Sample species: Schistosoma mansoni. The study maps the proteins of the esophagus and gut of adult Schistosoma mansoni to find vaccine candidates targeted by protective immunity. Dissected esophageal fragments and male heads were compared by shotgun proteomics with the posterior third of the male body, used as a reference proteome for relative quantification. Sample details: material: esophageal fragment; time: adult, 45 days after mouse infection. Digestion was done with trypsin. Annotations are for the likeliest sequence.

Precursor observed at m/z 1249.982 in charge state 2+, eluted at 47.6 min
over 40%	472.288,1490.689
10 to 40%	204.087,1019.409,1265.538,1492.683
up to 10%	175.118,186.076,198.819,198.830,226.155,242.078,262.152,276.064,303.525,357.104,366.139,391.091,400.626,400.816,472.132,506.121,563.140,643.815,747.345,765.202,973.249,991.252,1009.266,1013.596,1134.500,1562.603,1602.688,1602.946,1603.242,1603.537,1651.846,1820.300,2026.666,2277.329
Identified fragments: 472.288 = y4; 1490.689 = y12; 1265.538 = y10; 747.345 = y6; 1134.500 = y9; 226.155 = PK internal; 1009.266 = b9; 175.118 = y1; 991.252 = b9-H2O; 276.064 = b2; 765.202 = b7; 506.121 = b4; 391.091 = b3; 262.152 = y2; 563.140 = b5
Best match: DC[Carbamidomethyl]DDGSDEDPKMC[Carbamidomethyl]NIC[Carbamidomethyl]DPLSR
Posterior probability: 99%
Modifications: carbamidomethylation on C2, carbamidomethylation on C13 and carbamidomethylation on C16
Elemental formula: C95H151N29O42S4
Explained intensity: 64%
Measured neutral mass: 2497.949 Da
Order not shown by the fragments: D1-C2, S6-D7, E8-D9, P10-K11, C13-I15, C16-D17, P18-L19